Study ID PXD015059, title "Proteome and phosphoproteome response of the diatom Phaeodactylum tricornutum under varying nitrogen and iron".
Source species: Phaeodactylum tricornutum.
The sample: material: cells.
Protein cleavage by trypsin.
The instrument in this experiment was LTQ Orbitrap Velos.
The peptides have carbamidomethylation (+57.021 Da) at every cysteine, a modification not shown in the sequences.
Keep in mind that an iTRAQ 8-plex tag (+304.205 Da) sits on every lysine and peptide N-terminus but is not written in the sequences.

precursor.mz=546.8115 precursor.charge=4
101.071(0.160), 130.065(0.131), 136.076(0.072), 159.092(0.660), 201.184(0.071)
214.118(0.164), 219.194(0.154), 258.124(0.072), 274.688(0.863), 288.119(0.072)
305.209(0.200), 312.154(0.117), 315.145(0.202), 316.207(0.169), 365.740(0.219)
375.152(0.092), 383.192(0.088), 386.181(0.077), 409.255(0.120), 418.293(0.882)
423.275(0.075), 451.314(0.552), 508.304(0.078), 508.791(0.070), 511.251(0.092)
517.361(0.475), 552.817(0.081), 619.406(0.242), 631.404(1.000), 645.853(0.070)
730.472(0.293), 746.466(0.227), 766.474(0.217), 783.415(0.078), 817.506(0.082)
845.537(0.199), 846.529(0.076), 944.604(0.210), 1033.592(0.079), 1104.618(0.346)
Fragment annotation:
- 451.314: y1 +K
- 274.688: y2^2+ +P
- 619.406: y3 +A
- 766.474: y4 +F
- 418.293: b1 +I
- 517.361: b2 +V
- 631.404: b3 +N
- 730.472: b4 +V
- 817.506: b5 +S
- 1033.592: b7 +SE
- 1104.618: b8 +A
- 214.118: int. VN
- 258.124: int. AW
- 288.119: int. SEA
- 315.145: int. WQ
- 375.152: int. SSEA
- 386.181: int. AWQ
- 101.071: imm(Q)
- 159.092: imm(W)
- 305.209: whole tag
Best candidate: IVNVSSEAWQFAPK [very high]
Mods: only the fixed ones
Calculated mass: 2183.2200 Da
Matched intensity: 74%
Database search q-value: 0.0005
Source protein: Uncharacterized protein (PTTT1_LOCUS44806, A0A8J9TWB4)
Taxon: Phaeodactylum tricornutum
Neutral mass: 2183.217 Da
Order not shown by the fragments: S6-E7, W9-Q10